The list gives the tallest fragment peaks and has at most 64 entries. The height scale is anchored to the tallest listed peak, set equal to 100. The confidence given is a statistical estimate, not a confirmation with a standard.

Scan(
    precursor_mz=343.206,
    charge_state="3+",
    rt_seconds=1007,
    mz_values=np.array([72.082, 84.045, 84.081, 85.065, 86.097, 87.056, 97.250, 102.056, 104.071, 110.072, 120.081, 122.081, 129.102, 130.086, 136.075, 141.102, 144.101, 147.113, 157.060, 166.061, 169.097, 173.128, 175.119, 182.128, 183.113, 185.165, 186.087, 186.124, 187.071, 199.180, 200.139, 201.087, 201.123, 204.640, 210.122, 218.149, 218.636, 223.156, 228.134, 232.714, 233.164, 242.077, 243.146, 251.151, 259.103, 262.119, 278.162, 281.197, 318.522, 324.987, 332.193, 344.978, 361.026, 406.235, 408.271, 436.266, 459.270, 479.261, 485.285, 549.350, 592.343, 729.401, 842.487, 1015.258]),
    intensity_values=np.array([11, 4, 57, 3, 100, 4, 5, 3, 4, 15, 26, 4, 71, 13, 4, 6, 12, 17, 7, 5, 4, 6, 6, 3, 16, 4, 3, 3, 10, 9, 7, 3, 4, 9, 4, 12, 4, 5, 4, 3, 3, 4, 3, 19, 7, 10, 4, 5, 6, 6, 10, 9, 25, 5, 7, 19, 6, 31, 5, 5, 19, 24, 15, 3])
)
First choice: GKLHIFNAK
Confidence in the match: high
PTMs: none | Elemental formula: C48H78N14O11 | Monoisotopic mass: 1026.5974 Da | Intensity explained: 70% | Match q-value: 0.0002 | Observed mass: 1026.596 Da | Stretches of unproven order: G1-K2
Peak identities: 84.081 = K-NH3 immonium | 86.097 = L/I immonium | 87.056 = N immonium | 110.072 = H immonium | 120.081 = F immonium | 129.102 = y1-H2O | 130.086 = y1-NH3 | 141.102 = b3-H2O++ | 147.113 = y1 | 169.097 = b2-NH3 | 186.087 = internal NA | 186.124 = b2 | 200.139 = y2-H2O | 201.123 = y2-NH3 | 210.122 = b4-NH3++ | 218.149 = y2 | 218.636 = b4++ | 223.156 = internal LH-CO | 251.151 = internal LH | 262.119 = internal FN | 281.197 = b3-H2O | 332.193 = y3 | 408.271 = a4 | 436.266 = b4 | 479.261 = y4 | 549.350 = b5 | 592.343 = y5 | 729.401 = y6 | 842.487 = y7

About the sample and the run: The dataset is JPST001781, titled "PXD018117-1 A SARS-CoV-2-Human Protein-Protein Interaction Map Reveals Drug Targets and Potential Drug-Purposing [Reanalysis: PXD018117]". Protease used: trypsin. Run on Q Exactive Plus.